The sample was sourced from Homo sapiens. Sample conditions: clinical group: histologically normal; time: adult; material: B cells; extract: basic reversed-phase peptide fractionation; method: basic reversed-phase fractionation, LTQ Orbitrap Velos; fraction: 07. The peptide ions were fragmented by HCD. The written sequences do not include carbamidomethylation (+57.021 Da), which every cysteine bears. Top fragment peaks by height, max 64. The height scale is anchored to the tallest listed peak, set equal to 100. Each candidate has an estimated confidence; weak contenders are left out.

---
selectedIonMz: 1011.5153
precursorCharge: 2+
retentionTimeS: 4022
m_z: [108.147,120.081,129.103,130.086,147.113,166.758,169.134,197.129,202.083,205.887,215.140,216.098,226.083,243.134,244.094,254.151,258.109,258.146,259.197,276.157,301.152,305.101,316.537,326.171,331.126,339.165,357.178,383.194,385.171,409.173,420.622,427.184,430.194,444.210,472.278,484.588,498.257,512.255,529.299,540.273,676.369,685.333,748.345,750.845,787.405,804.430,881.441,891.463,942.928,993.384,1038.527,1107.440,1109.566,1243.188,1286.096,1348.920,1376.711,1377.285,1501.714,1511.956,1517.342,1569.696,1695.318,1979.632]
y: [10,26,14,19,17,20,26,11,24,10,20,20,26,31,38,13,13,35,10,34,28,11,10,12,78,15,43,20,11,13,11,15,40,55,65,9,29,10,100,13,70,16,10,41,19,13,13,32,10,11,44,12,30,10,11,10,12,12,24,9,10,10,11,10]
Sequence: VSNELLEQAFSQFGPVEK
ID confidence: 99%
Lower-ranked matches: none close
Elemental formula: C91H140N22O30
Calculated mass: 2021.0106 Da
Bonds covered: 11 of 17
Taxon: Homo sapiens
Annotation:
immonium F	120.081
y1-H2O	129.103
y1-NH3	130.086
y1	147.113
internal GPV	254.151
y2-H2O	258.146
y2	276.157
b3	301.152
internal PVE	326.171
internal SNE	331.126
internal NEL-H2O	339.165
internal NEL	357.178
internal GPVE	383.194
b4	430.194
internal SNEL	444.210
y4	472.278
y5	529.299
y6	676.369
y7-NH3	787.405
y7	804.430
y8	891.463
y9	1038.527
y10	1109.566